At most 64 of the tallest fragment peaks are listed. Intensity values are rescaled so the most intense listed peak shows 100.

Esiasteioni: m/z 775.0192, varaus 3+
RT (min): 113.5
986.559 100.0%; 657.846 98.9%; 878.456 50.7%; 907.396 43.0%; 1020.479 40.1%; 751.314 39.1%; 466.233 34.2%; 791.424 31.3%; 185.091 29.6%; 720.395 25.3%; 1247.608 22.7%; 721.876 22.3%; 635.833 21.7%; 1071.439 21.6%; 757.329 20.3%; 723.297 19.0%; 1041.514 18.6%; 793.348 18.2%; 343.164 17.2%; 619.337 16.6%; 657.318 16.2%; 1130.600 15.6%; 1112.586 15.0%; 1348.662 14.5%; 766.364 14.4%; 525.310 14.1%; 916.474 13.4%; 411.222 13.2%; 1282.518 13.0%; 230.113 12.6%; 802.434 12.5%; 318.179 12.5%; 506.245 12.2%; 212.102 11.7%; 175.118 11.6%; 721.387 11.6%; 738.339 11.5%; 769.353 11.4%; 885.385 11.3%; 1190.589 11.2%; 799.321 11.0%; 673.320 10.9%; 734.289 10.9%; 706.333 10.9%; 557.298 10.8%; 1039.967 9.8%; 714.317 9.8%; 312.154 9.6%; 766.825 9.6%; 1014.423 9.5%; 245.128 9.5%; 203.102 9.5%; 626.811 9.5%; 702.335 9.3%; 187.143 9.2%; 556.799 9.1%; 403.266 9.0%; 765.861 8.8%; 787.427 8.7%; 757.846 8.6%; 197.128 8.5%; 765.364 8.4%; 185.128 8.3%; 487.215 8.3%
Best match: FPYTTQM[Oxidation]EGPNYSATSEGKAK, 99%
Mods: oxidation on M7
Formula: C101H151N25O36S
Monoisotopic mass: 2322.0474 Da
Error: -5.0 ppm
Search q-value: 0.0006
Observed mass: 2322.036 Da
Stretches of unproven order: F1-P2, Y3-Q6, P10-N11, S16-E17, G18-K21
Interpreted peaks:
| m/z | ion |
|---|---|
| 245.128 | b2 |
| 403.266 | y4 |
| 619.337 | y6 |
| 626.811 | y12++ |
| 720.395 | y7 |
| 738.339 | b6 |
| 769.353 | p-NH3+++ |
| 791.424 | y8 |
| 793.348 | y15++ |
| 878.456 | y9 |
| 885.385 | b7 |
| 1014.423 | b8 |
| 1039.967 | y19++ |
| 1041.514 | y10 |
| 1071.439 | b9 |
| 1282.518 | b11 |

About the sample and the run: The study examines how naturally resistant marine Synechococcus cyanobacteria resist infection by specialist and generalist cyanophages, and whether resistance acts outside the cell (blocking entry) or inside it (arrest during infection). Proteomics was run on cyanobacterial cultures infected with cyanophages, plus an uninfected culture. Recorded for this sample: organism: Synechococcus; treatment: cyanophage infection. The protein sample was treated with trypsin for digestion. The spectra come from Q Exactive, and fragmentation was by HCD.